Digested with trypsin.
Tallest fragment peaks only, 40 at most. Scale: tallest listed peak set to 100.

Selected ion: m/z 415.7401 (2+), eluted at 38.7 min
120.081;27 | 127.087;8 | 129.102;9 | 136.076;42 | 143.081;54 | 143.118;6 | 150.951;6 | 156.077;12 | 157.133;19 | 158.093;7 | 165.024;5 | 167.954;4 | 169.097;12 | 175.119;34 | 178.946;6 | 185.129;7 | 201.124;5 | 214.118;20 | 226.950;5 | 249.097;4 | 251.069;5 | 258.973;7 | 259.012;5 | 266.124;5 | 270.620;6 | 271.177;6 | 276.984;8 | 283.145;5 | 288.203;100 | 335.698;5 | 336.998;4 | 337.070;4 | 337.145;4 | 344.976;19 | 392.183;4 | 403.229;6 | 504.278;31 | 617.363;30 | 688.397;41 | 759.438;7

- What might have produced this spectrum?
  AAALTDLR
Chance of being right: 0.99

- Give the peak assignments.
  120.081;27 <?> | 127.087;8 <?> | 129.102;9 <?> | 136.076;42 <?> | 143.081;54 <b2+> | 143.118;6 <?> | 150.951;6 <?> | 156.077;12 <?> | 157.133;19 <internal AL-CO> | 158.093;7 <y1-NH3+> | 165.024;5 <?> | 167.954;4 <?> | 169.097;12 <?> | 175.119;34 <y1+> | 178.946;6 <?> | 185.129;7 <internal AL> | 201.124;5 <?> | 214.118;20 <b3+> | 226.950;5 <?> | 249.097;4 <?> | 251.069;5 <?> | 258.973;7 <?> | 259.012;5 <?> | 266.124;5 <?> | 270.620;6 <?> | 271.177;6 <y2-NH3+> | 276.984;8 <?> | 283.145;5 <?> | 288.203;100 <y2+> | 335.698;5 <y6-H2O++> | 336.998;4 <?> | 337.070;4 <?> | 337.145;4 <?> | 344.976;19 <?> | 392.183;4 <?> | 403.229;6 <y3+> | 504.278;31 <y4+> | 617.363;30 <y5+> | 688.397;41 <y6+> | 759.438;7 <y7+>

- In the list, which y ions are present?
  y1, y2, y3, y4, y5, y6 and y7.

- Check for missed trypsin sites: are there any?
  Zero.